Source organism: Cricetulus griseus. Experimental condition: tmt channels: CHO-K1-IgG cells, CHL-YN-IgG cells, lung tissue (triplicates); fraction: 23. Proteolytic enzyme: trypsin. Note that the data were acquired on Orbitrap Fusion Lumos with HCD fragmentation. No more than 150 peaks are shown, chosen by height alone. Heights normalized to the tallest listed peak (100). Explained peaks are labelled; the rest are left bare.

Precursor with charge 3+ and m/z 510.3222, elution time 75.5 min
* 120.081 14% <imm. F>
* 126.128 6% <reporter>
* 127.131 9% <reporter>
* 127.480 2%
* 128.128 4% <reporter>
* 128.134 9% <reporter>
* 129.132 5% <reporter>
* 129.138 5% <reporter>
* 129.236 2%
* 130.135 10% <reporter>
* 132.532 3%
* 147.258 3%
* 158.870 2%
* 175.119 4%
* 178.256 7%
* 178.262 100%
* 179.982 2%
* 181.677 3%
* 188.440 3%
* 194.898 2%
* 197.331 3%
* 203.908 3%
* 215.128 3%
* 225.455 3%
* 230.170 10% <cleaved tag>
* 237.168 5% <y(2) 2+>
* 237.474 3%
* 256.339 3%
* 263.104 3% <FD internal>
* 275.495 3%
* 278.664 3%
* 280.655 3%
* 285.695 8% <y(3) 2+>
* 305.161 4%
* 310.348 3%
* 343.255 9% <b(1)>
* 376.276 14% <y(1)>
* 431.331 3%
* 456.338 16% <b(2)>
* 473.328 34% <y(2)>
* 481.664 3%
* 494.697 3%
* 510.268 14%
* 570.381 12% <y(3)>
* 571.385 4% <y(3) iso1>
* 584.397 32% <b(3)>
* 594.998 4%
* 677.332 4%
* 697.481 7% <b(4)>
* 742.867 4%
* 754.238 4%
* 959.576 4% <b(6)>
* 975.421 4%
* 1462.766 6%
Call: (tmt)-LLQLFDPPK(tmt) [confident]
Modifications: a TMT 6/10/11-plex tag on the N-terminus and a TMT 6/10/11-plex tag on K9
Precursor error: +1.1 ppm
Cleavages seen: 7 of 8
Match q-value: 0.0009
Measured neutral mass: 1527.945 Da